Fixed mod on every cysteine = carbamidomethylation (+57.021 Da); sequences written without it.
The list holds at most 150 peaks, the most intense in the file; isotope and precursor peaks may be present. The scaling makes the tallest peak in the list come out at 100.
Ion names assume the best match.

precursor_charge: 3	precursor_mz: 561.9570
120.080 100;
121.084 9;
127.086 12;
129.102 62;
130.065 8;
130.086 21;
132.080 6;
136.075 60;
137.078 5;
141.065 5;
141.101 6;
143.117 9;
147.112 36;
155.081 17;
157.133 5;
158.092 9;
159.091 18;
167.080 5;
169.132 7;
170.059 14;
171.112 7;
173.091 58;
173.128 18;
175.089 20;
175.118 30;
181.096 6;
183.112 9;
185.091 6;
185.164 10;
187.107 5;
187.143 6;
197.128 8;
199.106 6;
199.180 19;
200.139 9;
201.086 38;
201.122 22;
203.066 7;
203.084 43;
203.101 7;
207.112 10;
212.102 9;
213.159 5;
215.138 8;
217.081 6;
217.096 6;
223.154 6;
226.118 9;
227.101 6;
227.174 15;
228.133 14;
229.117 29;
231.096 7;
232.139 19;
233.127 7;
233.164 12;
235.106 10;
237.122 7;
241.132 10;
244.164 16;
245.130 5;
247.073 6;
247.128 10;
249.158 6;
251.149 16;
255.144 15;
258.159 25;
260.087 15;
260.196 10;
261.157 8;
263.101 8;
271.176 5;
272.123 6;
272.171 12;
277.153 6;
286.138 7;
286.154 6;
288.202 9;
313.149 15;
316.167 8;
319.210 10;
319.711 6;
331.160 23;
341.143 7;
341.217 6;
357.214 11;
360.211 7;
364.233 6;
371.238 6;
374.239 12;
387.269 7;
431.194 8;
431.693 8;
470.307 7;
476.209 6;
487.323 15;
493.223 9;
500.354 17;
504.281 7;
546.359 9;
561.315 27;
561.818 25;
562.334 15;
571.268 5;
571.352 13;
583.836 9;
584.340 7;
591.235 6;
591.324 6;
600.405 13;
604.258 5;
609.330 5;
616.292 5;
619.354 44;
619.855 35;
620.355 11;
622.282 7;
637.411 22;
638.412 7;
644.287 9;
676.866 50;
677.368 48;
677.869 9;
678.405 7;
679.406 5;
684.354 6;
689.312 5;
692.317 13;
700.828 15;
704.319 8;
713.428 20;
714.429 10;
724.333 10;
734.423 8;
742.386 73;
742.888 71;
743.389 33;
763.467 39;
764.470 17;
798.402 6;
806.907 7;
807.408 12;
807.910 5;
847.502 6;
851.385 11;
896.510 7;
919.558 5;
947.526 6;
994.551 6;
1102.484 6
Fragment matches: 136.075 = imm. Y | 137.078 = imm. Y M+1 | 158.092 = y1-17 | 173.091 = a2 | 175.118 = y1 | 201.086 = b2 | 255.144 = y2-17 | 272.171 = y2 | 371.238 = y3 | 470.307 = y4 | 571.352 = y5 | 583.836 = y9^2 | 584.340 = y9^2 M+1 | 619.354 = y10^2 | 619.855 = y10^2 M+1 | 620.355 = y10^2 M+2 | 676.866 = y11^2 | 677.368 = y11^2 M+1 | 677.869 = y11^2 M+2 | 734.423 = y6 | 742.386 = y12^2 | 742.888 = y12^2 M+1 | 743.389 = y12^2 M+2 | 798.402 = y13-17^2 | 806.907 = y13^2 | 807.408 = y13^2 M+1 | 807.910 = y13^2 M+2 | 847.502 = y7
First choice: AEMDAYRLYTVVPR (secure)
Modifications: none; Molecular formula: C75H118N20O22S; Precursor mass error: +2.5 ppm; Intensity explained: 32%; Cleavages seen: 12 of 13; Protein's organism: Sparus aurata; Measured neutral mass: 1682.849 Da; Residues whose order the peaks leave open: Y6-R7

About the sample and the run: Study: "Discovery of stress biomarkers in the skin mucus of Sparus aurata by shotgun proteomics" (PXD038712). The biological source of the sample is Sparus aurata. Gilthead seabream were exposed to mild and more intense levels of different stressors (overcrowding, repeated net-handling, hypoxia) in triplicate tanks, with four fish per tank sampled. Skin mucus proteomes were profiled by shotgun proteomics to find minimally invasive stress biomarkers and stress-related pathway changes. Skin mucus diluted, solubilised with DTT/EDTA buffer, cleaned up with a 2D clean-up kit, SP3 preparation, trypsin/LysC digestion; nanoLC C18 (50 cm) on Q Exactive, positive DDA top-10 HCD. Sample conditions: material: skin mucus; treatment: hypoxia. Protease used: trypsin. Instrument = Q Exactive.